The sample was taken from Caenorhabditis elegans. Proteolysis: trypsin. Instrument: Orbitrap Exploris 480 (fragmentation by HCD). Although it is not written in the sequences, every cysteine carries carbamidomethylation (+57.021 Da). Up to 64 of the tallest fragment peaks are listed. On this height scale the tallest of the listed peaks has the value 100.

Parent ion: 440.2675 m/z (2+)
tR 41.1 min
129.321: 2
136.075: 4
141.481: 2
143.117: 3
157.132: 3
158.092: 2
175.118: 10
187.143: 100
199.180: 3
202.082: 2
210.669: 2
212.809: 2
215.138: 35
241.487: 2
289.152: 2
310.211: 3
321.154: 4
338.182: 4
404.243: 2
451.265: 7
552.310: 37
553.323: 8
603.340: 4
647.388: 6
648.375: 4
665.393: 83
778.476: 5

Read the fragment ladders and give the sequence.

Precursor m/z 440.2675, charge 2+, neutral mass 878.520 Da.

y ladder as read from the C-terminus, with water plus a proton (19.018) as the base:
y1 175.118: +156.100 = R
y2 338.182: +163.064 = Y
y3 451.265: +113.083 = L/I
y4 552.310: +101.045 = T
y5 665.393: +113.083 = L/I
y6 778.476: +113.083 = L/I
How far from the last y ion to MH+? 101.05 = T

So the match is TLLTLYR, and its mass works out to 878.523 Da. The steps do not tell L from I, so the letters chosen there are not shown by the ladders.

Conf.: 99%
Assigned peaks: 136.075 -> imm. Y, 158.092 -> y1-NH3, 175.118 -> y1, 187.143 -> a2, 215.138 -> b2, 310.211 -> b3-H2O, 321.154 -> y2-NH3, 338.182 -> y2, 451.265 -> y3, 552.310 -> y4, 647.388 -> y5-H2O, 665.393 -> y5, 778.476 -> y6